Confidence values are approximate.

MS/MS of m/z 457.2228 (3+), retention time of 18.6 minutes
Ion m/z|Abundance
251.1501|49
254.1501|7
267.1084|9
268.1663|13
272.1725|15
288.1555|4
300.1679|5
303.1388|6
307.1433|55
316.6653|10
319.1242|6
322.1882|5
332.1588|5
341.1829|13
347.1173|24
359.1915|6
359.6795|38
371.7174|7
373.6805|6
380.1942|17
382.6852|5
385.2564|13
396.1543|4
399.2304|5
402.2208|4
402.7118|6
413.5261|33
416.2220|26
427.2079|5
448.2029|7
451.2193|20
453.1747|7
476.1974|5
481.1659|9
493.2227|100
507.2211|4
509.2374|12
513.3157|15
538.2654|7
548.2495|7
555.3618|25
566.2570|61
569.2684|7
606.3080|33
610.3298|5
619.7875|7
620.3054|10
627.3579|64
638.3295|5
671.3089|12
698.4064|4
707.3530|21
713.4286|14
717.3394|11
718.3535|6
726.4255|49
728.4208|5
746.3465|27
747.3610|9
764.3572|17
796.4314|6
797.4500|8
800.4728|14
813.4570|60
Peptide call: LHEEGPTIWC[Carbamidomethyl]K
Conf.: confident, 99%
Modified residues: carbamidomethylation on C10
Molecular formula: C61H92N16O18S
Mass error: -2.2 ppm
Backbone bonds with an ion: 8 of 10
Taxon: Myxococcus xanthus
Measured neutral mass: 1368.647 Da
Ions assigned: b2 = 251.1501, HE internal = 267.1084, y2 = 307.1433, WC[Carbamidomethyl]-CO internal = 319.1242, b6^2+ = 332.1588, WC[Carbamidomethyl] internal = 347.1173, b7-H2O^2+ = 373.6805, b3 = 380.1942, b7^2+ = 382.6852, HEE internal = 396.1543, y6^2+ = 402.7118, p-H2O^3+ = 451.2193, HEEG internal = 453.1747, y3-NH3 = 476.1974, y3 = 493.2227, b4 = 509.2374, a5 = 538.2654, b5-H2O = 548.2495, b5 = 566.2570, y4 = 606.3080, y10-H2O^2+ = 619.7875, y5 = 707.3530, b7-H2O = 746.3465, b7 = 764.3572

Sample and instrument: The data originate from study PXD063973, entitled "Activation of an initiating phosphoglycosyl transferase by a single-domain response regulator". The biological source of the sample is Myxococcus xanthus DK 1622. Sample details: strain: DK1622 background; material: cells. Digested with trypsin. For these measurements the instrument was Orbitrap Exploris 480 and fragmentation was done by HCD.